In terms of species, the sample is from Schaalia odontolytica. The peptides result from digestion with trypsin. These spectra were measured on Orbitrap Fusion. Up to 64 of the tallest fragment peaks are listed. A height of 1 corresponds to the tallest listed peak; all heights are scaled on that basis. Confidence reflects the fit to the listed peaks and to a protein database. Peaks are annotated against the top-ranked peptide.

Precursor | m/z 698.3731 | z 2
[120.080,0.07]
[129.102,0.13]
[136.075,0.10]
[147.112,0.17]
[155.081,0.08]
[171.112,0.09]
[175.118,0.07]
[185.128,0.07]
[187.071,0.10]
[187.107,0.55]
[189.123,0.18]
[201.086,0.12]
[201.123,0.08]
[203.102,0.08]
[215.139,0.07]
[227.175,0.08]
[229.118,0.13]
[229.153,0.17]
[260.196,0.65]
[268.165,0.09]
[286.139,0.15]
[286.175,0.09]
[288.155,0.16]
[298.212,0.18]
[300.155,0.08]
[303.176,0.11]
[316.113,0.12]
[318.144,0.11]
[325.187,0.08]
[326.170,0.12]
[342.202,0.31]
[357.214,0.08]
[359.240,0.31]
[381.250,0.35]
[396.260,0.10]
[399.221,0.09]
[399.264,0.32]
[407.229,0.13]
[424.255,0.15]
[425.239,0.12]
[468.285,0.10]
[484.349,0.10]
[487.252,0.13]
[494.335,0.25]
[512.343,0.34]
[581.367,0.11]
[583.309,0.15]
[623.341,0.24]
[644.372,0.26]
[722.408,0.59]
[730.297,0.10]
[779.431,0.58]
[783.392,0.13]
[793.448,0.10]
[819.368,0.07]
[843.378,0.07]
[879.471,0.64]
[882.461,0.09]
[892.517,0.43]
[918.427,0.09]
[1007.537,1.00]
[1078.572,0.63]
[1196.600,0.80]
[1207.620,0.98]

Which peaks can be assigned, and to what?
1007.537 [b10] | 1207.620 [b12] | 1078.572 [b11] | 722.408 [b7] | 779.431 [b8] | 892.517 [b9] | 623.341 [b6] | 189.123 [y2] | 286.139 [internal GID] | 583.309 [internal PTVGID] | 407.229 [b4-18] | 326.170 [internal PLD] | 316.113 [internal DAE] | 425.239 [b4] | 468.285 [internal PTVGI] | 171.112 [y2-18] | 300.155 [y3-18]

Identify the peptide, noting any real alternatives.
VPLDPTVGIDAEVA (confidence 0.99)

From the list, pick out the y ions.
y2.